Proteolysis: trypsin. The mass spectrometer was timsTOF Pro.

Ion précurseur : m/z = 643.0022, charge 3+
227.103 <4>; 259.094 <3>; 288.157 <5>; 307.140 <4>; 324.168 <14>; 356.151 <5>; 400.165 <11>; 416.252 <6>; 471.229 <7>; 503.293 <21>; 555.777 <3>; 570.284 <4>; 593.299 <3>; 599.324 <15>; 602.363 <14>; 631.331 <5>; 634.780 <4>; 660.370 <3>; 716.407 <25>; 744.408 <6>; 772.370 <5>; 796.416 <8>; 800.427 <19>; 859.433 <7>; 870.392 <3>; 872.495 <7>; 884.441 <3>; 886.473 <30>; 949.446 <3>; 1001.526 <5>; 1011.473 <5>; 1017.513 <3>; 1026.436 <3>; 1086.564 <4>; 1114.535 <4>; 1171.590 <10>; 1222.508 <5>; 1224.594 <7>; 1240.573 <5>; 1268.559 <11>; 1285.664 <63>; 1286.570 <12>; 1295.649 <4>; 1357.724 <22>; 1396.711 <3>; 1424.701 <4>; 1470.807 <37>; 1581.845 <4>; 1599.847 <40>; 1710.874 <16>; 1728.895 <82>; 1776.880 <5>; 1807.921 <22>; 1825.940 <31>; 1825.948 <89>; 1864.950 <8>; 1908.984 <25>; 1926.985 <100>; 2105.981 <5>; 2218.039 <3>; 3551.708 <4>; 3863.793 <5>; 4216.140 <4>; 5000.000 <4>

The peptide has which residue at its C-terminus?
R = arginine.

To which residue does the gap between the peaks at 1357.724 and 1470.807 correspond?
Delta = 113.083; match: leucine or isoleucine (L/I) (residue mass 113.084).

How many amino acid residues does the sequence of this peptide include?
Length: 17 residues.

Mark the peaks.
503.293 y4
602.363 y5
716.407 y6
872.495 y8
1357.724 y12
1470.807 y13
1599.847 y14
800.427 y14²⁺
1728.895 y15
1825.940 y16
570.284 b5
1424.701 b13
1581.845 y14-H2O
1710.874 y15-H2O
1807.921 y16-H2O
1396.711 a13
1926.985 parent

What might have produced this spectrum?
  TPEEIAREEGVNVSQLR (99%)